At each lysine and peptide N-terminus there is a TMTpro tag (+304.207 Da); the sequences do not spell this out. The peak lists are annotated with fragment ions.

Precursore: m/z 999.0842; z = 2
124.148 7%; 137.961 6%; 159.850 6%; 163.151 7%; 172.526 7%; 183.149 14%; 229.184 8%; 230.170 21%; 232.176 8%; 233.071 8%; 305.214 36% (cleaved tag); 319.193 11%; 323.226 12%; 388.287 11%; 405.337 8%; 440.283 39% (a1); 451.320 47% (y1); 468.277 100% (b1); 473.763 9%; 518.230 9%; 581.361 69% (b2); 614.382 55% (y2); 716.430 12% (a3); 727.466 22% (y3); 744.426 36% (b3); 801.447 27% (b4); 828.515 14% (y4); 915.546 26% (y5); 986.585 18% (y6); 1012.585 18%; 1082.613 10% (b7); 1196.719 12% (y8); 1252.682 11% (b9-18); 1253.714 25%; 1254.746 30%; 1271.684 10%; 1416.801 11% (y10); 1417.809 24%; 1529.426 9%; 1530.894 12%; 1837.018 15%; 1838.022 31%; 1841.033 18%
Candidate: YIYGPIASTIYK
Chance of being right: 0.99
Runners-up: -
Modified residues: only the fixed ones | Theoretical neutral mass: 1996.1530 Da | Matched intensity: 61% | Cleavages seen: 10 of 11 | Order not fixed by the main ion series: P5-I6

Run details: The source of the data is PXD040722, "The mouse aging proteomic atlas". This one is from Mus musculus. Sample conditions: strain: C57BL/6J; genotype: wild type; mixed in run: ages 6, 15, 24 and 30 months. Enzyme used for proteolysis: trypsin. Which instrument? Orbitrap Fusion Lumos.